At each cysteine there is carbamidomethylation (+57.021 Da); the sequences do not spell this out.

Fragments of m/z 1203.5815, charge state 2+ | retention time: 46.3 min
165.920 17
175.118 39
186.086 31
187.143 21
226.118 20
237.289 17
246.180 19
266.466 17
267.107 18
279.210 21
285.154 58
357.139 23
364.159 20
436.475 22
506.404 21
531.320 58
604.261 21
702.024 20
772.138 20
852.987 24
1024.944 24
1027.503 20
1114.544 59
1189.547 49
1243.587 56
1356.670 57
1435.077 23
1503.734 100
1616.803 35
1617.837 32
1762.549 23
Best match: SGVSEGTTAIFLESAYFDAVSVR
Confidence: 0.90
Also possible: none in contention
Molecular formula: C107H164N26O37; Precursor mass error: -11.1 ppm; Intensity explained: 41%; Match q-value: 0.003
Ion assignments: [(175.118, "y1"), (226.118, "b3-H2O"), (531.320, "y5"), (1027.503, "y9"), (1114.544, "y10"), (1243.587, "y11"), (1356.670, "y12"), (1503.734, "y13")]

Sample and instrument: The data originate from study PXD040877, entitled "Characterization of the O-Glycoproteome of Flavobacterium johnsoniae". Organism: Flavobacterium johnsoniae UW101. The sample: strain: UW101; material: soluble fraction; extract: SDS-PAGE gel bands, trypsin digest. For digestion, trypsin was used. The spectra were recorded on Orbitrap Fusion Lumos.